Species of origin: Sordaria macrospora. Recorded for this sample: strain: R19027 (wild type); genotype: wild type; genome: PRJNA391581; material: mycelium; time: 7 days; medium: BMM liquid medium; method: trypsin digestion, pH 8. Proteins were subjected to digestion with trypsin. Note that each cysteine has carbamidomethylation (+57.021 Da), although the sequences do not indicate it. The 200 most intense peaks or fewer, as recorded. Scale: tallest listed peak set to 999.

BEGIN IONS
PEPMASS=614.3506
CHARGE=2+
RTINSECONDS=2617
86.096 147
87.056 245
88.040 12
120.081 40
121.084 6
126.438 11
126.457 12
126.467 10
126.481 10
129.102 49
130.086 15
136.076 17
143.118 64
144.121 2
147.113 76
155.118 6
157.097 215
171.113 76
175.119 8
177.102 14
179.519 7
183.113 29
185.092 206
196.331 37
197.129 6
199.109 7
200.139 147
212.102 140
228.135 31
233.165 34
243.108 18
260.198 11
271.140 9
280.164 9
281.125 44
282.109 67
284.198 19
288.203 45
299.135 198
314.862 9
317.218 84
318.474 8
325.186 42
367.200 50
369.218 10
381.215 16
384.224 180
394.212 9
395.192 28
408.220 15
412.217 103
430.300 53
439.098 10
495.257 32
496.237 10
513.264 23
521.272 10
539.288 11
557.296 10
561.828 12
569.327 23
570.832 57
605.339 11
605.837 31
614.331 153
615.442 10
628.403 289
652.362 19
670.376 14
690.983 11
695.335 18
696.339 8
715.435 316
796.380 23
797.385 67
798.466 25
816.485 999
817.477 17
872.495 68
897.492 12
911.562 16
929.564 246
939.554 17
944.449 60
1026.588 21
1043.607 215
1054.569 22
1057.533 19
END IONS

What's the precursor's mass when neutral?
M = (m/z − 1.00728) × 2 = 1226.687 Da.

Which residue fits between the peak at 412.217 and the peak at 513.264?
The spacing of 101.047 matches threonine (T), whose residue mass is 101.048.

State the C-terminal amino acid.
Lysine, i.e. K.

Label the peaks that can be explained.
147.11 -> y1 +K, 260.20 -> y2 +I, 317.22 -> y3 +G, 430.30 -> y4 +L, 628.40 -> y6 +PT, 715.44 -> y7 +S, 816.49 -> y8 +T, 929.56 -> y9 +I, 1043.61 -> y10 +N, 570.83 -> y11^2 +P, 185.09 -> b2 +SP, 299.14 -> b3 +N, 412.22 -> b4 +I, 513.26 -> b5 +T, 129.10 -> y1-H2O, 130.09 -> y1-NH3, 798.47 -> y8-H2O, 911.56 -> y9-H2O, 1026.59 -> y10-NH3, 561.83 -> y11-H2O^2, 281.13 -> b3-H2O, 282.11 -> b3-NH3, 394.21 -> b4-H2O, 395.19 -> b4-NH3, 495.26 -> b5-H2O, 496.24 -> b5-NH3, 157.10 -> a2, 271.14 -> a3, 384.22 -> a4, 605.34 -> precursor-H2O^2, 605.84 -> precursor-NH3^2, 143.12 -> internal-LG-CO, 171.11 -> internal-LG, 199.11 -> internal-PT, 200.14 -> internal-NI-CO, 212.10 -> internal-PN, 228.14 -> internal-NI, 284.20 -> internal-LGI, 325.19 -> internal-PNI, 86.10 -> imm(L/I), 87.06 -> imm(N), 144.12 -> internal-LG-CO M+1

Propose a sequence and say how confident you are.
  SPNITSPTLGIK - high, 99%

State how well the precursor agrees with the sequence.
The mass error is -0.3 ppm, as the calculated m/z is 614.3508.

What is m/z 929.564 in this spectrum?
You are looking at y9 at m/z 929.564, which corresponds to the last 9 residues (ITSPTLGIK), charge 1+.